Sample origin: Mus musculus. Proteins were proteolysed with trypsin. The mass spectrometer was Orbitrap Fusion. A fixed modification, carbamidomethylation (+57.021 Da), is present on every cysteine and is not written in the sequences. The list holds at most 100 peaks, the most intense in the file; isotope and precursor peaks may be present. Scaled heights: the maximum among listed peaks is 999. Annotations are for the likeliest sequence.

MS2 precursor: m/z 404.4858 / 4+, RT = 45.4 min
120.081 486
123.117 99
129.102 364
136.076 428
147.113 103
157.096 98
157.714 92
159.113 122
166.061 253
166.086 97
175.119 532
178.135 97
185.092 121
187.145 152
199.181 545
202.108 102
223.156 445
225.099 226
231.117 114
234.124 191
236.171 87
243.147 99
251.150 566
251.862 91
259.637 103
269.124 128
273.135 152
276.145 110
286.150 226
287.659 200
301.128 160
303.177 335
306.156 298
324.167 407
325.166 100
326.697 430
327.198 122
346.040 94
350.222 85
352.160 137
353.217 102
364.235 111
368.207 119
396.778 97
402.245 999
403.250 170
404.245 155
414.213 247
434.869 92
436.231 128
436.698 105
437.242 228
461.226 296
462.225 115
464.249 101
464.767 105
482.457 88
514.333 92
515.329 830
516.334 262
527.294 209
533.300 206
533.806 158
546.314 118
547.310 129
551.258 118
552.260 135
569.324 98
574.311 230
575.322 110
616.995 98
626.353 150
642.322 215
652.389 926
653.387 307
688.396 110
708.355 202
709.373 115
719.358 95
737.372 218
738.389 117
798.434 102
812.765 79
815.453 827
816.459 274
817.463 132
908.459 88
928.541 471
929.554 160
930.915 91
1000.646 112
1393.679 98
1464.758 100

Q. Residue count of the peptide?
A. Its length is 13 residues.

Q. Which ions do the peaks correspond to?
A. 402.245 -> y3 | 652.389 -> y5 | 515.329 -> y4 | 815.453 -> y6 | 251.150 -> LH internal | 199.181 -> a2 | 175.119 -> y1 | 928.541 -> y7 | 223.156 -> LH-28 internal | 326.697 -> y5^2+ | 136.076 -> immonium Y | 324.167 -> HSV internal | 303.177 -> y2 | 653.387 -> y5 iso1 | 306.156 -> HSV-18 internal | 461.226 -> HSVH internal | 816.459 -> y6 iso1 | 516.334 -> y4 iso1 | 414.213 -> HLY internal | 286.150 -> y2-17 | 225.099 -> HS internal | 527.294 -> LYHI internal | 533.300 -> y8^2+ | 403.250 -> y3 iso1 | 301.128 -> YH internal | 533.806 -> y8^2+ iso1 | 273.135 -> YH-28 internal | 626.353 -> y10^2+ | 817.463 -> y6 iso2 | 327.198 -> y5^2+ iso1 | 462.225 -> HSVH internal iso1 | 364.235 -> b3 | 464.767 -> y7^2+

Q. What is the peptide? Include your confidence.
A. ILHSVHLYHIVQR
Posterior probability: 0.95